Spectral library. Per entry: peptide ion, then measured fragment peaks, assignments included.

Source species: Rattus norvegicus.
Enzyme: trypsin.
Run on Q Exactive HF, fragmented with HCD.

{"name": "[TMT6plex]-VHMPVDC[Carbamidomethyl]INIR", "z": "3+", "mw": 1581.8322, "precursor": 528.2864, "ions": [[102.056, 167], [104.053, 464, "imm. M"], [110.072, 166, "imm. H"], [136.075, 179], [158.092, 266, "y1-NH3"], [169.134, 423], [175.119, 847, "y1"], [197.129, 113], [216.877, 203], [216.897, 367], [216.918, 292], [217.004, 90], [217.035, 500], [217.069, 152], [219.655, 173], [230.169, 322, "tag ion"], [233.653, 114, "b2^2+"], [245.124, 231], [248.182, 88], [255.146, 136], [256.129, 94], [280.220, 117], [299.173, 111, "b3^2+"], [304.307, 136], [312.156, 121, "internal PVD"], [320.694, 104], [329.240, 341, "b1"], [351.731, 917], [376.275, 171], [402.246, 94, "y3"], [408.270, 133], [456.292, 123], [466.299, 999, "b2"], [472.272, 237], [493.759, 133, "y8^2+"], [522.310, 189], [522.974, 149], [523.320, 481], [538.296, 199], [543.325, 305], [569.348, 92, "a3"], [585.355, 206], [590.854, 167], [597.340, 577, "b3"], [604.851, 466], [640.380, 723], [661.393, 225], [667.341, 90], [675.361, 274, "y5"], [677.378, 113], [687.360, 96], [695.885, 136], [704.396, 120], [704.900, 206], [712.899, 305], [713.403, 727], [714.404, 865], [768.392, 111], [790.385, 676, "y6"], [843.444, 470], [881.473, 427], [889.453, 228, "y7"], [986.506, 374, "y8"], [1414.817, 92]]}
Estimated probability: 99%

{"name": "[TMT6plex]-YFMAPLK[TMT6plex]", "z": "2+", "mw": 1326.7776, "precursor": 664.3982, "ions": [[101.072, 138], [102.056, 88], [110.072, 171], [120.081, 498, "imm. F"], [133.044, 77], [136.076, 172, "imm. Y"], [159.093, 72], [175.119, 288], [175.156, 63], [183.150, 66], [217.111, 84], [230.171, 999, "tag ion"], [248.181, 140], [277.119, 73], [332.685, 240], [339.165, 63], [343.254, 109], [358.228, 68], [365.238, 80, "a1"], [376.276, 615, "y1"], [377.285, 85], [393.234, 183, "b1"], [446.741, 437], [463.308, 70], [489.361, 100, "y2"], [490.316, 174], [518.292, 66], [523.341, 66], [539.281, 103], [540.303, 122, "b2"], [541.854, 100], [547.346, 75], [577.319, 254], [586.415, 300, "y3"], [591.367, 174], [601.353, 88], [631.381, 176], [636.361, 116], [643.991, 71], [644.094, 121], [647.338, 69], [657.446, 128, "y4"], [671.341, 127, "b3"], [681.849, 203], [704.455, 78], [707.370, 86], [714.443, 103], [715.458, 110], [728.451, 66], [732.342, 73], [738.388, 63], [742.378, 154, "b4"], [773.477, 68], [788.507, 76], [803.429, 170], [845.418, 75], [857.494, 101], [860.509, 145], [884.508, 103], [935.564, 82, "y6"], [973.536, 86], [1047.536, 141], [1169.671, 74], [1170.671, 188]]}
Estimated probability: 99%

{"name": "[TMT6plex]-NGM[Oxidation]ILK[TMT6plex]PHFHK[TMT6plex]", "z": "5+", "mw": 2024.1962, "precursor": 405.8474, "ions": [[110.072, 614, "imm. H"], [112.087, 59], [120.081, 338, "imm. F"], [136.075, 90], [158.092, 64], [166.060, 69], [175.119, 253], [207.126, 97, "internal PH-CO"], [220.128, 152], [228.643, 100], [230.171, 719, "tag ion"], [235.120, 264, "internal PH"], [248.180, 84], [257.170, 239, "y2^2+"], [272.170, 89], [276.673, 96], [285.135, 126, "internal HF"], [285.184, 202], [287.686, 65], [296.691, 64], [316.217, 68, "a1"], [330.269, 79], [330.706, 186, "y3^2+"], [343.254, 87], [344.212, 270, "b1"], [355.719, 65], [356.570, 67], [364.253, 67], [373.236, 73, "a2"], [374.242, 122], [376.276, 641, "y1"], [383.227, 144, "b2-H2O"], [386.261, 217], [393.045, 103, "precursor-CH4SO^5+"], [393.248, 124, "precursor-CH4SO^5+ M+1"], [399.235, 138, "y4^2+"], [401.235, 644, "b2"], [407.772, 999], [417.929, 166, "y6^3+"], [447.763, 267, "y5^2+"], [455.322, 175, "internal K[TMT6plex]P"], [455.626, 236, "y7^3+"], [456.286, 72], [471.352, 128, "internal LK[TMT6plex]"], [480.318, 96], [481.318, 100], [484.271, 66, "b3-CH4SO"], [489.359, 61], [490.284, 59], [491.279, 73], [493.320, 230, "y8^3+"], [496.978, 69], [499.341, 79], [506.316, 70], [513.336, 514, "y2"], [531.241, 73, "b3-NH3"], [534.349, 85], [548.272, 215, "b3"], [584.430, 88], [605.322, 73], [620.345, 90], [621.350, 131], [637.353, 60], [660.408, 249, "y3"]]}
Estimated probability: 99%

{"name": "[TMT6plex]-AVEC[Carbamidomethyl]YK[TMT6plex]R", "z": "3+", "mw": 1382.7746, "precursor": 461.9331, "ions": [[101.071, 52], [102.055, 65, "imm. E"], [110.072, 357], [112.087, 108, "imm. R-NH3"], [115.087, 52], [116.017, 50], [116.071, 53], [133.043, 103, "imm. C(cam)"], [136.076, 265, "imm. Y"], [149.045, 36], [158.092, 114, "y1-NH3"], [167.055, 102], [173.150, 35], [175.119, 460, "y1"], [175.157, 33], [216.915, 192], [225.043, 35], [230.171, 538, "tag ion"], [248.181, 236], [266.693, 66, "y2^2+"], [272.172, 66], [273.213, 37, "a1"], [288.203, 36], [301.204, 141, "b1"], [329.240, 59], [337.150, 50], [341.017, 114], [359.029, 999], [376.276, 230], [400.277, 132, "b2"], [407.782, 43], [428.239, 150, "y4^2+"], [429.090, 335], [430.254, 145], [431.598, 48], [439.733, 64], [442.321, 42], [445.120, 34], [472.346, 34], [489.358, 42], [515.350, 109, "y2-NH3"], [529.320, 232, "b3"], [542.295, 43, "y6^2+"], [570.384, 103], [577.813, 101], [591.341, 54], [595.316, 72], [600.310, 33], [601.304, 34], [604.821, 56], [605.336, 186, "b6^2+"], [606.825, 38], [613.332, 257], [613.833, 473], [636.318, 44], [678.415, 39, "y3-NH3"], [681.361, 33, "internal C[Carbamidomethyl]YK[TMT6plex]"], [689.347, 75, "b4"], [694.366, 54], [749.395, 55], [765.419, 87], [766.422, 171], [869.436, 34], [1069.535, 41]]}
Estimated probability: 99%

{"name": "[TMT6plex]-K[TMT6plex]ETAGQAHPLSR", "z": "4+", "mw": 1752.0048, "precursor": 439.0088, "ions": [[110.063, 41], [110.072, 999, "imm. H"], [112.087, 33, "imm. R-NH3"], [115.087, 26], [116.071, 38], [136.076, 38], [158.093, 65, "y1-NH3"], [169.133, 33], [175.119, 328, "y1"], [181.109, 42], [183.150, 43], [217.719, 83], [217.758, 70], [217.789, 23], [217.937, 30], [217.968, 56], [217.990, 92], [218.012, 57], [230.171, 143, "tag ion"], [232.140, 34], [236.649, 162, "y4^2+"], [245.127, 27, "y2-NH3"], [248.182, 47], [262.152, 75, "y2"], [279.665, 27], [304.293, 33], [341.183, 53], [375.234, 99, "y3"], [376.277, 85], [409.263, 32, "b3^2+"], [411.723, 24], [417.255, 73], [418.249, 25], [418.588, 30], [418.924, 35], [425.252, 28], [428.258, 28], [430.216, 115], [444.785, 47, "b4^2+"], [455.266, 34, "y4-NH3"], [472.210, 28], [472.289, 817, "y4"], [481.807, 99], [489.363, 36], [511.288, 31], [515.805, 49], [523.325, 172], [533.306, 31], [536.824, 26], [537.322, 497, "b6^2+"], [558.350, 31], [558.845, 70], [572.344, 73], [572.842, 383, "b7^2+"], [580.338, 54], [580.835, 105], [609.352, 61, "y5"], [626.424, 29], [702.397, 41], [703.368, 33], [718.395, 24], [719.383, 64], [720.381, 74], [723.365, 37]]}
Estimated probability: 99%

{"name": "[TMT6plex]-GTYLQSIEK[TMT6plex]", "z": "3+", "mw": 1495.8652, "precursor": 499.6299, "ions": [[102.056, 226, "imm. E"], [110.072, 265], [112.087, 36], [120.081, 46], [136.076, 363, "imm. Y"], [155.082, 36], [158.093, 35], [173.092, 56], [175.119, 157], [187.144, 134], [197.128, 37], [215.139, 71], [230.171, 601, "tag ion"], [248.181, 215], [253.171, 75], [266.114, 43], [275.681, 577], [284.124, 36], [289.678, 48], [293.112, 41], [313.245, 46], [331.689, 50], [351.657, 32], [351.731, 45], [354.200, 214], [367.212, 34], [376.276, 664, "y1"], [387.292, 406], [389.717, 70], [431.238, 89], [440.242, 37], [467.751, 75], [473.784, 58], [479.576, 45], [486.321, 55], [487.308, 121, "y2-H2O"], [490.270, 47], [493.626, 45, "precursor-H2O^3+"], [504.320, 46], [505.319, 999, "y2"], [550.353, 32], [578.351, 324], [613.359, 32], [618.404, 353, "y3"], [622.343, 69], [624.361, 46], [655.389, 43], [668.903, 49], [669.398, 102], [670.895, 103], [671.919, 53], [672.431, 44], [679.404, 50], [702.306, 63], [707.395, 250], [719.453, 195], [772.481, 57], [778.433, 153], [790.485, 151], [840.413, 65], [841.413, 72], [843.426, 41], [861.470, 154, "b6-H2O"], [879.474, 98, "b6"]]}
Estimated probability: 95%